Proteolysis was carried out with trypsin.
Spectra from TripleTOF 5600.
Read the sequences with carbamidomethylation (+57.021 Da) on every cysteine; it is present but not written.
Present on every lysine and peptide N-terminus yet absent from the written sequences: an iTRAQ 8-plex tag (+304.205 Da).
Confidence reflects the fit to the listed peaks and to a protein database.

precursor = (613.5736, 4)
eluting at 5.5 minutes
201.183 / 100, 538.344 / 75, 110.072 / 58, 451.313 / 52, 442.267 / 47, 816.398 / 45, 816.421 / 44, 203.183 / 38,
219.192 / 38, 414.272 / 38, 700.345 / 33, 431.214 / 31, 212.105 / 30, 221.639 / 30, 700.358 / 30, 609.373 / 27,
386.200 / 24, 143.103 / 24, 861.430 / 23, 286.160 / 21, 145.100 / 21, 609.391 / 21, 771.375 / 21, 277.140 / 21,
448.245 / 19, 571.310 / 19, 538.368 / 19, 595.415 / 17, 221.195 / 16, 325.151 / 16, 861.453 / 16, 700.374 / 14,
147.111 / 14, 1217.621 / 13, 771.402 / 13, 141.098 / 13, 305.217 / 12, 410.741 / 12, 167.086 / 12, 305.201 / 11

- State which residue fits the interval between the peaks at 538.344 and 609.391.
  That is a gap of 71.047, so it matches alanine (A) (residue mass 71.037).

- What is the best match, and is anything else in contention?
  {"HEEAPGHRPTTNPNASK": "99%"}

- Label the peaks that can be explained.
  imm(H) at 110.07, NP internal at 212.11, b1++ at 221.64, b2++ at 286.16, y3++ at 305.20, b4++ at 386.20, y5++ at 410.74, a1+ at 414.27, b1+ at 442.27, PGHR internal at 448.25, y1+ at 451.31, y2+ at 538.34, b2+ at 571.31, y3+ at 609.39, b3+ at 700.36, b4+ at 771.40, b12++ at 816.42